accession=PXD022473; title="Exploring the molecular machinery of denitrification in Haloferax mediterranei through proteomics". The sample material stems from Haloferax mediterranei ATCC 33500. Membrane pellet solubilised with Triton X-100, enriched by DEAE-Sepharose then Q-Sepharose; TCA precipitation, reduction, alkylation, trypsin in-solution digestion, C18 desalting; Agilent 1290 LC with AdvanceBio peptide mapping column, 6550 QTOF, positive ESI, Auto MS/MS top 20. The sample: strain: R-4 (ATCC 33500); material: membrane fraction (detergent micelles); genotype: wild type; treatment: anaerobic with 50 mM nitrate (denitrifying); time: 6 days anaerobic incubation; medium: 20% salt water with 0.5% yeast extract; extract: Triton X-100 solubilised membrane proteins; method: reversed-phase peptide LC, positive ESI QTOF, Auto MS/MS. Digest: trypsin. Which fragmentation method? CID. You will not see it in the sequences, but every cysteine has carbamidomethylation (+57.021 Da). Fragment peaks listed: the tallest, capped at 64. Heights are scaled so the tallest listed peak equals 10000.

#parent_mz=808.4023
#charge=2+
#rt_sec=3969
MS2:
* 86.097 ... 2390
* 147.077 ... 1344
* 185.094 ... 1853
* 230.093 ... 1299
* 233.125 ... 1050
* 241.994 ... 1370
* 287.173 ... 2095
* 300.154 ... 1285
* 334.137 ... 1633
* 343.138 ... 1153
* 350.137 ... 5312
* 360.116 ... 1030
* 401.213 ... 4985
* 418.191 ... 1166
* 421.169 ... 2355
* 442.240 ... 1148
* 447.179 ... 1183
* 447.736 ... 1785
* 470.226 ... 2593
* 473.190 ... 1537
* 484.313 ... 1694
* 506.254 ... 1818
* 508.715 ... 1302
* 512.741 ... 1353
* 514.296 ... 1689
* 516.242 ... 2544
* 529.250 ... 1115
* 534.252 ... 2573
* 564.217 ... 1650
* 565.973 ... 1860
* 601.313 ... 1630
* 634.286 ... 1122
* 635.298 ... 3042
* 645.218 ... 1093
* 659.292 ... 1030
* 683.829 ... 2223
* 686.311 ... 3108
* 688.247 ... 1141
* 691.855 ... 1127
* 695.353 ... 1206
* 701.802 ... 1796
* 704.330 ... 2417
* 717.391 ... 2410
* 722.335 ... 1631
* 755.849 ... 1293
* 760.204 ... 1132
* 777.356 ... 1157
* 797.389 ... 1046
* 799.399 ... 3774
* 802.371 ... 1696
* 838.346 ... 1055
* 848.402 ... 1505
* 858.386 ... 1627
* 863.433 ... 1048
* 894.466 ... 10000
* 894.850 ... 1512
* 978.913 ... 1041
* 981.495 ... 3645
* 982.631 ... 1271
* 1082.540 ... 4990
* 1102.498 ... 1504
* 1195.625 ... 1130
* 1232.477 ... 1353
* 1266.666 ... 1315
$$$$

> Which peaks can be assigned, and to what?
401.213 → y3 +PER
514.296 → y4 +L
894.466 → y8
447.736 → y8++
981.495 → y9 +S
1082.540 → y10 +T
1195.625 → y11 +L
1266.666 → y12 +A
350.137 → b3 +SFD
421.169 → b4 +A
534.252 → b5 +L
635.298 → b6 +T
722.335 → b7 +S
1102.498 → b11
516.242 → b5-H2O
704.330 → b7-H2O
799.399 → p-H2O++
300.154 → internal-DAL
334.137 → internal-FDA
86.097 → immonium L/I

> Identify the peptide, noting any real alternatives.
#1 SFDALTSPPADLPER (0.99)

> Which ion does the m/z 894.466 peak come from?
The ion observed at m/z 894.466 is y8. It represents the last 8 residues (PPADLPER), charge 1+.

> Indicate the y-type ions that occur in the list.
y3, y4, y8, y9, y10, y11 and y12.